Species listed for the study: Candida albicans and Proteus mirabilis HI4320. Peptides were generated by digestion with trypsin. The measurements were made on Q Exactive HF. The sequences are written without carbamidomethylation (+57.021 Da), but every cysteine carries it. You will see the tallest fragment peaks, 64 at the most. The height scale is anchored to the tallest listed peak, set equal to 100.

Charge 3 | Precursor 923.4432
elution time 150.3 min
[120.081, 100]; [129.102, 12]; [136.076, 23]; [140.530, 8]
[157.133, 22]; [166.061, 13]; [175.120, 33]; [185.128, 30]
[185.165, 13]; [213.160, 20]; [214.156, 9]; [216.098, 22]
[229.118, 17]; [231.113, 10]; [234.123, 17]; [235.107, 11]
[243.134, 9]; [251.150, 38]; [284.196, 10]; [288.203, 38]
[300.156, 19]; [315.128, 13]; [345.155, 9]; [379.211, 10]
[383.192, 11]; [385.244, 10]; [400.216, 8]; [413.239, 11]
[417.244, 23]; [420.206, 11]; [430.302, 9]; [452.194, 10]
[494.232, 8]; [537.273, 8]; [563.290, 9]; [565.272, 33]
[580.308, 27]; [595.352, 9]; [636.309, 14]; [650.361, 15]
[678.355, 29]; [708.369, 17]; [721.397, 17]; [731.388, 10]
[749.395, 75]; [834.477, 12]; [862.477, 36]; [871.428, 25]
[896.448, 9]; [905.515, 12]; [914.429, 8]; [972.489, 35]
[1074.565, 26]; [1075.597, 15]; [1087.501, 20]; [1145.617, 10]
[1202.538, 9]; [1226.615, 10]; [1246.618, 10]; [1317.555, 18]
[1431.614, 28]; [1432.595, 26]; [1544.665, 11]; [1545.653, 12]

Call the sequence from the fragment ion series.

The precursor has m/z 923.4432 and charge 3+, which gives a neutral mass of 2767.308 Da.

y-ion ladder, read starting at the C-terminus, from H2O plus a proton (19.018):
y1 175.120: +156.102 = R
y2 288.203: +113.083 = L/I
y3 417.244: +129.041 = E
y4 580.308: +163.064 = Y
y5 708.369: +128.061 = Q
y6 871.428: +163.059 = Y
y7 972.489: +101.061 = T
y8 1087.501: +115.012 = D
y9 1202.538: +115.037 = D
y10 1317.555: +115.017 = D
y11 1431.614: +114.059 = N
What remains between the final y ion and the whole peptide (MH+)? 1336.70 = an unassigned stretch

b ions: N-terminus first, starting mass one proton (1.007):
b2 251.150: +250.143 = a gap that fits H + L/I (order open)
b3 379.211: +128.061 = Q
b4 494.232: +115.021 = D
b5 565.272: +71.040 = A
b6 678.355: +113.083 = L/I
b7 749.395: +71.040 = A
b8 862.477: +113.082 = L/I

From b 862.477, y 1431.614 and the neutral mass: 475.23 = an unassigned stretch

Sequence with mass gaps: {250.143}QDALAL{475.23}NDDDTYQYELR. Any L could be I.

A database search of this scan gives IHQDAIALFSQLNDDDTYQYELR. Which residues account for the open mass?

250.143 Da is IH, whose residues add up to 250.143.
475.23 Da is FSQL, whose residues add up to 475.243.
Whole peptide: calculated 2767.309 Da, measured 2767.308.

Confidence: secure, 99%
Peaks accounted for:
ion	m/z
y1	175.120
y2	288.203
y3	417.244
y4	580.308
y5	708.369
y6	871.428
y7	972.489
y8	1087.501
y9	1202.538
y10	1317.555
y11	1431.614
y12	1544.665
b2	251.150
b3	379.211
b4	494.232
b5	565.272
b6	678.355
b7	749.395
b8	862.477
y3-NH3	400.216
y4-NH3	563.290
b7-H2O	731.388
a5	537.273
int. AI-CO	157.133
int. AI	185.128
int. SQ	216.098
int. FS	235.107
int. EL	243.134
int. DAI	300.156
int. QDA	315.128
imm(F)	120.081
imm(Y)	136.076
Probable co-eluting peptide: GILKPGVELVEPTSGNTGIALAYVAAAR (3+), giving b3 284.196, y6 650.361, y7 721.397, y8 834.477, y9 905.515